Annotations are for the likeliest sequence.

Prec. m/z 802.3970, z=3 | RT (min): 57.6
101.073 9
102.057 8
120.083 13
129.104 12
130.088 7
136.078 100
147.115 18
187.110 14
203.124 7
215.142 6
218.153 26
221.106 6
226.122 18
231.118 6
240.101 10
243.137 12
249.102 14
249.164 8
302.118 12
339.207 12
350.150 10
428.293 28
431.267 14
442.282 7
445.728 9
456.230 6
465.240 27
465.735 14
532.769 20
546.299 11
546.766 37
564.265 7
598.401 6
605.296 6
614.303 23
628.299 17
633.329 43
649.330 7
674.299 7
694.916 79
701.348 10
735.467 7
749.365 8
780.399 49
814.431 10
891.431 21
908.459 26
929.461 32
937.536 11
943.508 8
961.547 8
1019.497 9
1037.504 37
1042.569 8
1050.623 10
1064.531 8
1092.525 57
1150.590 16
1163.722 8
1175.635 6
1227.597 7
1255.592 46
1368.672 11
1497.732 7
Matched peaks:
101.073 Q immonium
102.057 E immonium
120.083 F immonium
129.104 y1-H2O
130.088 y1-NH3
136.078 Y immonium
147.115 y1
215.142 internal TI
218.153 y2
221.106 a2
243.137 internal LE
249.102 b2
350.150 b3
431.267 y4
445.728 y8-H2O++
456.230 b8-H2O++
546.299 y5
546.766 b9++
628.299 b10++
633.329 y6
701.348 b6
749.365 b12++
780.399 y7
814.431 b7
891.431 y8-NH3
908.459 y8
929.461 b8
1019.497 y9-H2O
1037.504 y9
1064.531 a9
1092.525 b9
1150.590 y10
1227.597 a10
1255.592 b10
1368.672 b11
1497.732 b12
Candidates:
1. [-17.0265]-QHTITHLDYYLEQFSDNVAK: secure
PTMs: cyclisation to pyroglutamate on the N-terminus
Mass error: +14.8 ppm
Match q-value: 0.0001
Organism: Brochothrix thermosphacta
Neutral mass: 2404.169 Da

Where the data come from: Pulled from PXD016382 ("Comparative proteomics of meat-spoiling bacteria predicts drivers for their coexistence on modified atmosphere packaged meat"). Sample details: material: bacterial cells; medium: meat simulation medium; time: exponential growth phase. Proteins were subjected to digestion with trypsin. Mass spectrometer Q Exactive HF-X, fragmentation HCD.